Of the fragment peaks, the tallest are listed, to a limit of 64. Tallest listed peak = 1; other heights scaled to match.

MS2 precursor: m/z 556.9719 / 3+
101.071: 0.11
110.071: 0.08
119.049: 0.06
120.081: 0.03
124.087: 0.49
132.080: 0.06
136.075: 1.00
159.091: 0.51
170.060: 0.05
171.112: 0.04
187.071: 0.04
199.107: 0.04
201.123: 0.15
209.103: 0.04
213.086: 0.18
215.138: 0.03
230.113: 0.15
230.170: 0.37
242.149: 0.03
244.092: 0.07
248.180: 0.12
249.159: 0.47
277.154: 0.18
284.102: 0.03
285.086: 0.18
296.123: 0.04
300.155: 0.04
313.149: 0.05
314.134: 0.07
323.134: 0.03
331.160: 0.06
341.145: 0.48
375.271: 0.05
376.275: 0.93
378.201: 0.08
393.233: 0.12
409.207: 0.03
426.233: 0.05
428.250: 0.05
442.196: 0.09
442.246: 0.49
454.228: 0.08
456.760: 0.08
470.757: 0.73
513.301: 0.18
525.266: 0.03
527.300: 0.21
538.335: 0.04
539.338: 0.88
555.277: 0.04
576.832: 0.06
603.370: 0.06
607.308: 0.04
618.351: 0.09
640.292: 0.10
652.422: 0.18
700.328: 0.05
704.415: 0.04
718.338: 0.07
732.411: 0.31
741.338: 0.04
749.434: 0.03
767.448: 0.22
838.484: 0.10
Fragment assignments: [(101.071, "imm. Q"), (136.075, "imm. Y"), (230.170, "cleaved tag"), (249.159, "a2"), (277.154, "b2"), (296.123, "int TPD-18"), (300.155, "int LAD"), (314.134, "int TPD"), (341.145, "int PDQ"), (376.275, "y1"), (378.201, "b3"), (454.228, "int PDQL"), (525.266, "int PDQLA"), (539.338, "y2"), (640.292, "int PDQLAD"), (652.422, "y3"), (700.328, "b6-18"), (718.338, "b6"), (749.434, "y4-18"), (767.448, "y4"), (838.484, "y5")]
Best candidate: YITPDQLADLYK[TMT6plex]
Est. probability: 0.99
Not ruled out: none
Monoisotopic mass: 1667.8973 Da
Precursor mass error: -2.1 ppm
Matched intensity: 51%
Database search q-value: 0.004
Species: Mus musculus
Precursor neutral mass: 1667.894 Da

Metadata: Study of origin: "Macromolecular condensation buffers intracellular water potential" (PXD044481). Source species: Mus musculus. Enzymatic digestion was performed using trypsin. Recorded with HCD fragmentation (instrument: Q Exactive).